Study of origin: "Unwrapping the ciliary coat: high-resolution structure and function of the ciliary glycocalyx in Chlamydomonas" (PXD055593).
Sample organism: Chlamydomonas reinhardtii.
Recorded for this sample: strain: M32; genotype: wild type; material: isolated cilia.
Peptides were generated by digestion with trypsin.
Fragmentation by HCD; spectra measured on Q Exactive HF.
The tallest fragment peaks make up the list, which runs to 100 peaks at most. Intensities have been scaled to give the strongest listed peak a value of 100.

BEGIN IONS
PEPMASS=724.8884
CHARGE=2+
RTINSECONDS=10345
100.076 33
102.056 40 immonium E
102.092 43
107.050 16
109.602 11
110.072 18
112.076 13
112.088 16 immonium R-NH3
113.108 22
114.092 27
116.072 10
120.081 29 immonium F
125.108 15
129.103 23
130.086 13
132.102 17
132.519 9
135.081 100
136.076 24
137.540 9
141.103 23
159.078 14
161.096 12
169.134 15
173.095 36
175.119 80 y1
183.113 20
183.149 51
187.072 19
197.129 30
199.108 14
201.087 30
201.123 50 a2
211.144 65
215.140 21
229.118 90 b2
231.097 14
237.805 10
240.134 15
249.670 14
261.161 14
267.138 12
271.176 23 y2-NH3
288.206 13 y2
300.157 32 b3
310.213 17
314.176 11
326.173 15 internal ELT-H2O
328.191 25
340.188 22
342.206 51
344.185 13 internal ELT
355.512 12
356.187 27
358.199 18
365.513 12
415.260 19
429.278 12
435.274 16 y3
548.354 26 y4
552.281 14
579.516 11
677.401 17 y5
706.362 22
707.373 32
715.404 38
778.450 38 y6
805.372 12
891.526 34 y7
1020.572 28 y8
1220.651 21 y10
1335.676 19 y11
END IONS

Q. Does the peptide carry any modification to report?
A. No, none.

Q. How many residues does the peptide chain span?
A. 12 residues.

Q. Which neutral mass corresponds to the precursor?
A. 1447.762 Da. Working: subtract the proton mass 1.00728 from the m/z, then multiply by 2.

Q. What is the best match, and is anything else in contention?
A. IDAEELTELFLR
Confidence: 0.99

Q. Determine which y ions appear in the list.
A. y1, y2, y3, y4, y5, y6, y7, y8, y10 and y11.

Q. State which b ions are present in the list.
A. b2 and b3.

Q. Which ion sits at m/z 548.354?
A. m/z 548.354 = y4; the last 4 residues (LFLR), charge 1+.

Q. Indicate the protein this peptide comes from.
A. Outer dynein arm-docking complex protein DC3 (ODA14, Q7Y0H2), residues 34 to 45.